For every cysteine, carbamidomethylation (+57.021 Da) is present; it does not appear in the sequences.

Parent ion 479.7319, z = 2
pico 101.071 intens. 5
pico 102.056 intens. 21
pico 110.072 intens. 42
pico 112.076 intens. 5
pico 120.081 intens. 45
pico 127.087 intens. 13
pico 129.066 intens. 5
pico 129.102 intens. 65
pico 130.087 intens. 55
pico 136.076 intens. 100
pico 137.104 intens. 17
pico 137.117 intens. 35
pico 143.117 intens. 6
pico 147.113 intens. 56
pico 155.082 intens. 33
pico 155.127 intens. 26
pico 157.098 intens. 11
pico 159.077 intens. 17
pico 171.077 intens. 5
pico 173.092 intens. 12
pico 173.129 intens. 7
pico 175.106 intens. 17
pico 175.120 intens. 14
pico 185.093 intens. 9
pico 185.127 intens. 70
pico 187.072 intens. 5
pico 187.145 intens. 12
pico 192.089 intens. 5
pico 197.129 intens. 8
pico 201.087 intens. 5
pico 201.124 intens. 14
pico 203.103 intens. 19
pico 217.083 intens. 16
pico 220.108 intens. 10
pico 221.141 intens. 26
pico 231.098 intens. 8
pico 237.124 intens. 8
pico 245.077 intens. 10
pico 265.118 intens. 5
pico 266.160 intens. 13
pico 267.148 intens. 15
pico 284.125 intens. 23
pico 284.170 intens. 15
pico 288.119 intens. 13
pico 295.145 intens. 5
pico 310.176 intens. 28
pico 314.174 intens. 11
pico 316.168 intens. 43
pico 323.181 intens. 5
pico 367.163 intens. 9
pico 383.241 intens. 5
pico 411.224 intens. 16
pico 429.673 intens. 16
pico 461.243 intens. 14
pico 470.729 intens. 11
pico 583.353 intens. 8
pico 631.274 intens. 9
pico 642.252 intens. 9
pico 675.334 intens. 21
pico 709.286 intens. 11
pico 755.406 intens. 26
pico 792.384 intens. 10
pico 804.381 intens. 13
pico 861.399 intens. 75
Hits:
* PGETYTYK (0.99)
Elemental formula: C44H63N9O15 | Monoisotopic mass: 957.4444 Da | Share of listed intensity explained: 44% | Observed mass: 957.449 Da | Residues the ladder does not order: T4-Y5
Interpreted peaks:
147.11,y1
310.18,y2
411.22,y3
675.33,y5
804.38,y6
861.40,y7
155.08,b2
284.13,b3
129.10,y1-H2O
130.09,y1-NH3
367.16,b4-H2O
631.27,b6-H2O
127.09,a2
470.73,parent-H2O²⁺
288.12,internal GET
102.06,immonium E
136.08,immonium Y

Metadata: This sample is of Homo sapiens origin. Fragmentation type: HCD.